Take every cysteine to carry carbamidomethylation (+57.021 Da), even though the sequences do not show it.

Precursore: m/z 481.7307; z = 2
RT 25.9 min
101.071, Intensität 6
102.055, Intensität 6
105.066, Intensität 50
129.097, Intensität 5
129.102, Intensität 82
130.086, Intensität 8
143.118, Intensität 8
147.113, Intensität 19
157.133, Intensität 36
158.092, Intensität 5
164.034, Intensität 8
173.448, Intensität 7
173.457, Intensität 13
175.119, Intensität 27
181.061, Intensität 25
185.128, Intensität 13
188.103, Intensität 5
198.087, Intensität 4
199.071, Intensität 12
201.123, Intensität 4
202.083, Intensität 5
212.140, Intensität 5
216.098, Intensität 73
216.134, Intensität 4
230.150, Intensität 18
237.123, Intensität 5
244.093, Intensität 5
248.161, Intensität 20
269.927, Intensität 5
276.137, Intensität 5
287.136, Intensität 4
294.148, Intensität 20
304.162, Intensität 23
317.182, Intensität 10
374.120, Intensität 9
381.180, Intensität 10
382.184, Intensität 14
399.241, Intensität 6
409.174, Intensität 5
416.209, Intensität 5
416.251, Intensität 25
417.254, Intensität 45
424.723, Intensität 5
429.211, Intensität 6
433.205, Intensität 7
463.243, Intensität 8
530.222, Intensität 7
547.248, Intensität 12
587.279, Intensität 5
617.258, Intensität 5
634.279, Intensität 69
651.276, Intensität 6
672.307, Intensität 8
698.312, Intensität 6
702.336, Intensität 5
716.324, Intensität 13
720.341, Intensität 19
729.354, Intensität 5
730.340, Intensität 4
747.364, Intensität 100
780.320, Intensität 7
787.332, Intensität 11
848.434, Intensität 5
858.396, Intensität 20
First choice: SQLSNEER
Estimated confidence: 0.99
PTMs: none
Share of listed intensity explained: 41%
Backbone bonds with an ion: 6 of 7
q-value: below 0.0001
Source protein: Dephospho-CoA kinase (coaE, Q8RHR7)
Species: Fusobacterium nucleatum
Observed mass: 961.447 Da
Peak assignments: 101.071 (Q immonium), 102.055 (E immonium), 158.092 (y1-NH3), 175.119 (y1), 188.103 (a2), 198.087 (b2-H2O), 199.071 (b2-NH3), 216.098 (b2), 287.136 (y2-NH3), 304.162 (y2), 416.209 (b4), 429.211 (y7-H2O++), 433.205 (y3), 530.222 (y4-NH3), 547.248 (y4), 617.258 (y5-NH3), 634.279 (y5), 729.354 (y6-H2O), 730.340 (y6-NH3), 747.364 (y6), 858.396 (y7-NH3)

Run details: The material is from Fusobacterium nucleatum subsp. nucleatum ATCC 23726. Sample conditions: strain: ATCC 23726; material: cells; genome: NZ_CP028109.1. Digestion of the proteins employed trypsin. Acquired on Orbitrap Fusion with HCD.